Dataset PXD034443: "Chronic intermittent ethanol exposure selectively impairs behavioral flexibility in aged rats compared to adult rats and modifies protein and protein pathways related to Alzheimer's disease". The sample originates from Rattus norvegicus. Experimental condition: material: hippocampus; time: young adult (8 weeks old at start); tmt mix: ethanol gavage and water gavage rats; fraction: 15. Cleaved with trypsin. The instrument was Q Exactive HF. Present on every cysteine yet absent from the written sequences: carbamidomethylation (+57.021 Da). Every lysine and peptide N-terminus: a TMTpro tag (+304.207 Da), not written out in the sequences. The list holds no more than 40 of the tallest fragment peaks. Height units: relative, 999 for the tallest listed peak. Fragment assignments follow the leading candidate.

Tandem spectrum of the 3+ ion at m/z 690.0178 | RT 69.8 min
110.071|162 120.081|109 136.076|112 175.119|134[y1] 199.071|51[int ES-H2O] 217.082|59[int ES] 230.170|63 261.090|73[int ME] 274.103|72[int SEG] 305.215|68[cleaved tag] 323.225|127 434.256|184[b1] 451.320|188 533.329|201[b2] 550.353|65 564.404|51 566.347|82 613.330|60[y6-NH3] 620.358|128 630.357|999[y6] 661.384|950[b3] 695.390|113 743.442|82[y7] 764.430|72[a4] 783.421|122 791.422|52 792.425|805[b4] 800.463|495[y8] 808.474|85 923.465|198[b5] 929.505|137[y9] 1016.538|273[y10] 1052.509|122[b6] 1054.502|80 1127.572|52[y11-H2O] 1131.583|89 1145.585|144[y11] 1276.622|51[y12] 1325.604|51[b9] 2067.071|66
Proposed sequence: EVQMMESEGLPSVTAR
Est. probability: 0.99
Molecular formula: C80[13C]7H147N21[15N]2O30S2
Monoisotopic mass: 2067.0301 Da
Explained intensity: 76%
Bond coverage: 11 of 15
Organism: Rattus norvegicus
Neutral mass: 2067.032 Da
Stretches of unproven order: P11-A15